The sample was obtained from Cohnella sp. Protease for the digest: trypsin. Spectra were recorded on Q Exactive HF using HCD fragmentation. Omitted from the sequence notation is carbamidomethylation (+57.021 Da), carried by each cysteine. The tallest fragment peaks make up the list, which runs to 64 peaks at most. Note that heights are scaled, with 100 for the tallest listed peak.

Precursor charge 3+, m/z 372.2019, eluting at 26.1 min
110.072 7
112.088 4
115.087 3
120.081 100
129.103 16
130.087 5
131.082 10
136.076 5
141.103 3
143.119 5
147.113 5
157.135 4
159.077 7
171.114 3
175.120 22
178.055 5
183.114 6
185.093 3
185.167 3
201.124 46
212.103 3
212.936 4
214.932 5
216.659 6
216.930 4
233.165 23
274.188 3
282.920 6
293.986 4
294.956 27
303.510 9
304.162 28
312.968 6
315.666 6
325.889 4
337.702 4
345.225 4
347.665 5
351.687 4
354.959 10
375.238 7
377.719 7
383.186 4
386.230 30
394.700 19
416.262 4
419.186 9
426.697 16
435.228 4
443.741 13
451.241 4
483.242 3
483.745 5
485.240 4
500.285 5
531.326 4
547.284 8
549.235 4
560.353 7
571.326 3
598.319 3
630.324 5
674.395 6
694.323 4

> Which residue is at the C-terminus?
Arginine, written R.

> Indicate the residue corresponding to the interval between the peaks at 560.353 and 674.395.
Observed 114.042, residue mass 114.043, matched to asparagine (N).

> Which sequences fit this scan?
DIDPNGKVTR, probability 0.99

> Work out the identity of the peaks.
m/z 112.09: imm R-NH3
m/z 175.12: y1
m/z 201.12: a2
m/z 337.70: y6^2
m/z 375.24: y3
m/z 377.72: y7-NH3^2
m/z 386.23: y7^2
m/z 435.23: y8-NH3^2
m/z 443.74: y8^2
m/z 500.29: y9^2
m/z 560.35: y5
m/z 674.40: y6

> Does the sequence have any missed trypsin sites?
1, namely after K7.

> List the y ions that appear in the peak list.
y1, y3, y5, y6, y7, y8 and y9.